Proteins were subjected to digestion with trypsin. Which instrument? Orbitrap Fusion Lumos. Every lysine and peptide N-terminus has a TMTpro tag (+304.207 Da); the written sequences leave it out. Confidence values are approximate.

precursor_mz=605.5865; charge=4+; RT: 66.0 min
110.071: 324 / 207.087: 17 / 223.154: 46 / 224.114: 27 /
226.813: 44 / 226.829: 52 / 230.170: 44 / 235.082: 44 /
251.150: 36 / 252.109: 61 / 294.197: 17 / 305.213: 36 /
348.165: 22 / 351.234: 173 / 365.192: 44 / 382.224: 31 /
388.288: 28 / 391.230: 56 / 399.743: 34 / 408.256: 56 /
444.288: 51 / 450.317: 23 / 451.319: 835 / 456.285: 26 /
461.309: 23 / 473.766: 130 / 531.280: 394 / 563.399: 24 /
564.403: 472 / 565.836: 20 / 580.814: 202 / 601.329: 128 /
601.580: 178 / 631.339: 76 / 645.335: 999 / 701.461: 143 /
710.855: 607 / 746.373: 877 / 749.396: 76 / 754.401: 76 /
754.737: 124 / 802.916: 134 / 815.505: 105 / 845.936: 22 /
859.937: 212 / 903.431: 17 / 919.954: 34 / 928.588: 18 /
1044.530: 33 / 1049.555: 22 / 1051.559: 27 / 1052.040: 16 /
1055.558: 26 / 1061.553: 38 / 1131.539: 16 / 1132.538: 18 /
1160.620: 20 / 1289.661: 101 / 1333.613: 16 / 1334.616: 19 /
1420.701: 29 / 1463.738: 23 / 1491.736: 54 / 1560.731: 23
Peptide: RPVSSDDVEMAINHIK (fair) / RPVSSDDVEMALNHIK (speculative)
Ions assigned, taking the likeliest candidate: H immonium (110.071) | int. HI-28 (223.154) | int. NH-28 (224.114) | int. HI (251.150) | int. NH (252.109) | whole tag (305.213) | y3(2+) (351.234) | int. INH (365.192) | y4-17(2+) (399.743) | y4(2+) (408.256) | y1 (451.319) | y5-17(2+) (456.285) | b6(2+) (473.766) | b7(2+) (531.280) | y2 (564.403) | y7(2+) (565.836) | b8(2+) (580.814) | precursor-17(4+) (601.329) | precursor-17(4+)+i (601.580) | b9(2+) (645.335) | y3 (701.461) | b10(2+) (710.855) | b11(2+) (746.373) | b12(2+) (802.916) | y4 (815.505) | b13(2+) (859.937) | b14-17(2+) (919.954) | y5 (928.588) | b7-17 (1044.530) | b7 (1061.553) | b8 (1160.620) | b9 (1289.661) | b10 (1420.701) | a11 (1463.738) | b11 (1491.736)